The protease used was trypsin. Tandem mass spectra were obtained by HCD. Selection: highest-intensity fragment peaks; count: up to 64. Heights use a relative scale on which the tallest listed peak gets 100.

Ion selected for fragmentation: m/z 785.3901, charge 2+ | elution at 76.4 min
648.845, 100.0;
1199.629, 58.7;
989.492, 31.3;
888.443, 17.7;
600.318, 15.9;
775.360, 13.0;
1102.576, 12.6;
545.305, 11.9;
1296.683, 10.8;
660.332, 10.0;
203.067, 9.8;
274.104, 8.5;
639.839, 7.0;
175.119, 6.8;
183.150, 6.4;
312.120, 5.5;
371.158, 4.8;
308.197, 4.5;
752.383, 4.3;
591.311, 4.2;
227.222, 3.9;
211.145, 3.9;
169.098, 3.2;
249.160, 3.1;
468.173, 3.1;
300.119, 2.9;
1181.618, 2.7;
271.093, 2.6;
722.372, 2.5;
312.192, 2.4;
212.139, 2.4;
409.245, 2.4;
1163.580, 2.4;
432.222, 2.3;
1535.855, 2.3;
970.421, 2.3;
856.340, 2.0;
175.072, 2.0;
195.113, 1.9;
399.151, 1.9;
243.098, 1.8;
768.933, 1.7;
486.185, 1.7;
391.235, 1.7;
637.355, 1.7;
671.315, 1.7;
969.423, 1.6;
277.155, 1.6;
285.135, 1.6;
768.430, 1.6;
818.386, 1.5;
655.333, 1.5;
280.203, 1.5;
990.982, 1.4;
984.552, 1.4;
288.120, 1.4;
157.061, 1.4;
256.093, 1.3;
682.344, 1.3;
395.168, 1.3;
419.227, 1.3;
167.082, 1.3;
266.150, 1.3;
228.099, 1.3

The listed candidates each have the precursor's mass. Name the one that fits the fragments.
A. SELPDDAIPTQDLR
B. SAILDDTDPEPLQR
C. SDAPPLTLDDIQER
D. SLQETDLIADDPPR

The answer is C. Matched b and y ions by option: 1 for A, 1 for B, 16 for C and 1 for D.

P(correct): 0.99
Interpreted peaks:
y11^2	648.85
y10	1199.63
y8	989.49
y7	888.44
y10^2	600.32
y6	775.36
y9	1102.58
y4	545.31
y11	1296.68
y5	660.33
b2	203.07
b3	274.10
y11-18^2	639.84
y1	175.12
int. PL-28	183.15
b4	371.16
int. PPL	308.20
y10-18^2	591.31
int. PL	211.15
int. AP	169.10
y10-18	1181.62
int. PLT	312.19
int. PPLT	409.25
y3	432.22
a2	175.07
int. PP	195.11
int. PPLTLD	637.36
int. PLTLDD	655.33
b3-18	256.09
b7	682.34
int. APP	266.15